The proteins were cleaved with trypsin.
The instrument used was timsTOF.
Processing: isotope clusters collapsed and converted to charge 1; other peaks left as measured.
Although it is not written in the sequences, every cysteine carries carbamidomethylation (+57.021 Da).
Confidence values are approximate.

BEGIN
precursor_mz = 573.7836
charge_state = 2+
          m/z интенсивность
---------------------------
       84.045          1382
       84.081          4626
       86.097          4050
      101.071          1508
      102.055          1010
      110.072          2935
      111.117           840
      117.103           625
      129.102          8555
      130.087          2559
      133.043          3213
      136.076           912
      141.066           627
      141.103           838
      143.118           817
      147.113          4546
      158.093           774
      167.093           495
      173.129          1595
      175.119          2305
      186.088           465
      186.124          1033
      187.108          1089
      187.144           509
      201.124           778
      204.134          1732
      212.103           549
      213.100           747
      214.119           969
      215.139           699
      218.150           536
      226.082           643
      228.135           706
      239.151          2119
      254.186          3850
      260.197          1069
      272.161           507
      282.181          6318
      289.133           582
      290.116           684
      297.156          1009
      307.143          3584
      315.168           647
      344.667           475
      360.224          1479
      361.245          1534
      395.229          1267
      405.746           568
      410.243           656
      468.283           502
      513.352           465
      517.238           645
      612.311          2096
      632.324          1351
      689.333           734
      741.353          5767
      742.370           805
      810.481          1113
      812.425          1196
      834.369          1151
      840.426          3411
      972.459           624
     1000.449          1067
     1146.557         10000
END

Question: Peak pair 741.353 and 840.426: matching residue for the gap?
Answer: The difference is 99.073, which corresponds to valine (V), residue mass 99.068.

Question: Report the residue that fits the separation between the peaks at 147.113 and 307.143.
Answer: The gap amounts to 160.030; the matching residue is cysteine (C) with carbamidomethylation at residue mass 160.031.

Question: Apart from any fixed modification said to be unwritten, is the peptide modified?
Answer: None to report.

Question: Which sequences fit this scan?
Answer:
* NPKGNTEVCK [confident]

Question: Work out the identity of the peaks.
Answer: y(1) at 147.113, y(2) at 307.143, b(2) at 212.103, b(6) at 612.311, b(7) at 741.353, b(8) at 840.426, b(9) at 1000.449, y(1)-H2O at 129.102, y(1)-NH3 at 130.087, y(2)-H2O at 289.133, y(2)-NH3 at 290.116, a(8) at 812.425, a(9) at 972.459, prec at 1146.557, imm. E-H2O at 84.045, imm. K-NH3 at 84.081, imm. E at 102.055, imm. C(cam) at 133.043

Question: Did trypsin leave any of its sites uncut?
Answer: 1 left uncut: after K3.

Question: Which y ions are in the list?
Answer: y1 and y2.